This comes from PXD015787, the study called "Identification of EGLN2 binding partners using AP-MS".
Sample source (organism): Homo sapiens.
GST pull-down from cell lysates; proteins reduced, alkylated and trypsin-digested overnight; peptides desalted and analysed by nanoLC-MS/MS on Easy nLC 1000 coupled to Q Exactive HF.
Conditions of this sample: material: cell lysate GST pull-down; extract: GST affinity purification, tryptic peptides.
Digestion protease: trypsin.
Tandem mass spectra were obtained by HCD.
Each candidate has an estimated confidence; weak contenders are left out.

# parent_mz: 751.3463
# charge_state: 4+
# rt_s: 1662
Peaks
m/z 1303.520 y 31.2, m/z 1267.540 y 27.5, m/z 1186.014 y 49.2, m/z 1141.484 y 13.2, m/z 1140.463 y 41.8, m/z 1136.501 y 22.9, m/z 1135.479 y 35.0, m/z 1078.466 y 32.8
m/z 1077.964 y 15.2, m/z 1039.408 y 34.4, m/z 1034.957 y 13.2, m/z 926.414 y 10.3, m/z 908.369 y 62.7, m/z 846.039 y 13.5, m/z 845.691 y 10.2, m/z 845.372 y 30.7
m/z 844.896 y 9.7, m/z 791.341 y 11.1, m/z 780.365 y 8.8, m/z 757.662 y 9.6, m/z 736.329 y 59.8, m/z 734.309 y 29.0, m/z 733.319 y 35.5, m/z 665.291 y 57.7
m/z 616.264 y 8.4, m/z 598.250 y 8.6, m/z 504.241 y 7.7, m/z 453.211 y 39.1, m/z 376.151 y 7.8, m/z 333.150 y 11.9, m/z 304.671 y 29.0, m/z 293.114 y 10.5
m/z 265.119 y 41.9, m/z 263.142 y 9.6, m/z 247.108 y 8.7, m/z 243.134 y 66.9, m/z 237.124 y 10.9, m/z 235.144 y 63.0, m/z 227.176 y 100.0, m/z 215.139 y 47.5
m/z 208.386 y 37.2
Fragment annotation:
ion	m/z
y(3) +YDR	453.211
y(5) +PD	665.291
y(5)^2	333.150
y(6) +A	736.329
y(8) +GD	908.369
y(9) +M	1039.408
y(10) +T	1140.463
y(11) +Y	1303.520
y(13)^2 +KK	780.365
y(14)^2 +E	844.896
y(18)^2	1077.964
y(19)^2 +D	1135.479
y(20)^2 +T	1186.014
y(21)^2 +Y	1267.540
y(21)^3	845.372
b(2) +LL	227.176
int LE-28	215.139
int YT-28	237.124
int LE	243.134
int YT-18	247.108
int YT	265.119
int EY	293.114
int PDY	376.151
y(18)^2 M+1	1078.466
What it could be:
1) LLLEYTDSSYEEKKYTMGDAPDYDR [99%]
Theoretical neutral mass: 3001.3539 Da | Share of listed intensity explained: 72% | Backbone bonds with an ion: 14 of 24 | Order not fixed by the main ion series: L3-E4, S8-E11, G18-D19, P21-D22, Y23-R25